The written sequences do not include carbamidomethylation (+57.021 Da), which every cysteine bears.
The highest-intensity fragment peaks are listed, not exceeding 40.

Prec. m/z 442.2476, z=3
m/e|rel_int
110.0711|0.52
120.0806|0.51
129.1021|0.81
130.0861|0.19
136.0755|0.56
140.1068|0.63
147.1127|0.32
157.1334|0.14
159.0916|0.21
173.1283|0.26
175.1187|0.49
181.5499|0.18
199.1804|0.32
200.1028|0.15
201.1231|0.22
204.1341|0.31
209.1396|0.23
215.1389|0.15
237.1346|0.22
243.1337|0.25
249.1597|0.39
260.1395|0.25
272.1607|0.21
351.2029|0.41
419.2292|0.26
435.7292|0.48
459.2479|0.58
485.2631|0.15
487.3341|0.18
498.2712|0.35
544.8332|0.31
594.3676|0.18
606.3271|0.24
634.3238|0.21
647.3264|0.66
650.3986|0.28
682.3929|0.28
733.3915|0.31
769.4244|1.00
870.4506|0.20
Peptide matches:
* ILEVHVDK(+56.03)GMK 85%
* something else 15%
Precursor mass error: -0.8 ppm; Cleavages seen: 6 of 10; Species: Homo sapiens; Measured neutral mass: 1323.721 Da
Ions assigned: 110.0711 [immonium H], 129.1021 [y1-18], 130.0861 [y1-17], 147.1127 [y1], 199.1804 [a2], 435.7292 [y7^2], 485.2631 [y8^2], 606.3271 [y10^2], 634.3238 [y5], 733.3915 [y6], 870.4506 [y7]

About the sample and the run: Organisms in this study: Escherichia coli and Homo sapiens. Conditions of this sample: strain: A549; material: cells; treatment: 4% formaldehyde fixation; dose: 1 mM labeling reagent; time: 30 min labeling; medium: Ham's F-12K with 10% FBS. Cleaved with trypsin. These are HCD spectra acquired on Orbitrap Eclipse.